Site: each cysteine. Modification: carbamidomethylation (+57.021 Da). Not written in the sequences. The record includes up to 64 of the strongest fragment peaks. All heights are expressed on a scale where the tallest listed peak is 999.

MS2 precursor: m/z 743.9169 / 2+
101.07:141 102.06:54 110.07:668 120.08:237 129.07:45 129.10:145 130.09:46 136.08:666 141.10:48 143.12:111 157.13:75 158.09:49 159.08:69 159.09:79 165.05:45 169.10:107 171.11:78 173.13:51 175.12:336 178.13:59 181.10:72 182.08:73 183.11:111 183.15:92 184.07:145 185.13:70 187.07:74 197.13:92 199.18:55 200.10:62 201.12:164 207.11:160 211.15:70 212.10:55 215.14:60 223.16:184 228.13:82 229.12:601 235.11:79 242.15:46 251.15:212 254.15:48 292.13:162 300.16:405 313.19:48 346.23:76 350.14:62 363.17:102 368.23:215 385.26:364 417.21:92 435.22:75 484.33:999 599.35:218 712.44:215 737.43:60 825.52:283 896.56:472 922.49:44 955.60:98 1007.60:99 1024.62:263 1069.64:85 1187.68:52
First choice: LDAYQALLDVPIR 0.99
PTMs: none | Monoisotopic mass: 1485.8191 Da | Precursor error: +0.1 ppm | Matched intensity: 66% | Bonds covered: 10 of 12 | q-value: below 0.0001 | Protein match: Mitochondrial outer membrane protein (tob38, V5IPB4) | Residues: 143-155 | Measured neutral mass: 1485.819 Da
Explained peaks:
101.07  imm(Q)
136.08  imm(Y)
157.13  int AL-CO
158.09  y1-NH3
159.08  int DA-CO
175.12  y1
183.15  int PI-CO
185.13  int AL
187.07  int DA
197.13  int VP
200.10  int QA
201.12  a2
207.11  int AY-CO
211.15  int PI
229.12  b2
235.11  int AY
292.13  int YQ
300.16  b3
313.19  int QAL
350.14  int DAY
363.17  int AYQ
368.23  y3-NH3
385.26  y3
484.33  y4
599.35  y5
712.44  y6
825.52  y7
896.56  y8
1007.60  y9-NH3
1024.62  y9
1187.68  y10

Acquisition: Taxon: Neurospora crassa. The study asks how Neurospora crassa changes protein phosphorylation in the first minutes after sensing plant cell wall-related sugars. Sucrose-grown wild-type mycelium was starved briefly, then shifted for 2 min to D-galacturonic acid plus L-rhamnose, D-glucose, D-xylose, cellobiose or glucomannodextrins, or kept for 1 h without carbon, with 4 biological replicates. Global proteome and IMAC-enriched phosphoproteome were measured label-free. Conditions of this sample: strain: FGSC 2489; genotype: wild type; medium: Vogel's salts, pre-grown on 2% sucrose; treatment: D-galacturonic acid + L-rhamnose; dose: 1 mM each; time: 2 minute. The digesting enzyme was trypsin. MS/MS acquired on Q Exactive.